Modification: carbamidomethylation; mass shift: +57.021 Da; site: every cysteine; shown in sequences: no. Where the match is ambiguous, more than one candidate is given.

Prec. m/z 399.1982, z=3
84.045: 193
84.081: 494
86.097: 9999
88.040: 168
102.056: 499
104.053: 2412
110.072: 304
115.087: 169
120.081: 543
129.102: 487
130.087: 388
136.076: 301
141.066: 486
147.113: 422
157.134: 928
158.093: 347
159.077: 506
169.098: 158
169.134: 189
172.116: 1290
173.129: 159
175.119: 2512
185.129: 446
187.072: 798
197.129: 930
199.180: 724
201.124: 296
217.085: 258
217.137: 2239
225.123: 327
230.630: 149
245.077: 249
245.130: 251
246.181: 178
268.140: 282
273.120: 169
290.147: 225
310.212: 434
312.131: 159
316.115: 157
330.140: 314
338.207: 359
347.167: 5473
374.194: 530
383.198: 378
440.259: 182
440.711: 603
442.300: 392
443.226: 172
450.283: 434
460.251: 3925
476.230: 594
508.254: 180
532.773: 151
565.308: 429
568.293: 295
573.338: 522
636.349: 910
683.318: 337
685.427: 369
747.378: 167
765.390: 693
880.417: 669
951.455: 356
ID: MLADEADRFK [0.99]
Formula: C51H82N14O17S | Monoisotopic mass: 1194.5703 Da | Precursor error: +2.1 ppm | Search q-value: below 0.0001 | Protein: Protein containing ALS2cr12 (ALS2CR12) signature (B0507.8, Q22882) | Protein's organism: Caenorhabditis elegans | Observed mass: 1194.573 Da
Annotation: E-H2O immonium at 84.045, K-NH3 immonium at 84.081, L/I immonium at 86.097, D immonium at 88.040, E immonium at 102.056, M immonium at 104.053, F immonium at 120.081, y1-H2O at 129.102, y1-NH3 at 130.087, y1 at 147.113, internal LA-CO at 157.134, internal AD-CO at 159.077, internal LA at 185.129, internal AD at 187.072, a2 at 217.137, internal DE at 245.077, b2 at 245.130, internal ADE at 316.115, y6-H2O²⁺ at 374.194, y6²⁺ at 383.198, y7²⁺ at 440.711, y3 at 450.283, y8²⁺ at 476.230, y9²⁺ at 532.773, y4 at 565.308, y5 at 636.349, y6-H2O at 747.378, y6 at 765.390, y7 at 880.417, y8 at 951.455

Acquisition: The study covers Caenorhabditis elegans and Homo sapiens. The protein sample was treated with trypsin for digestion. These are HCD spectra acquired on Q Exactive HF.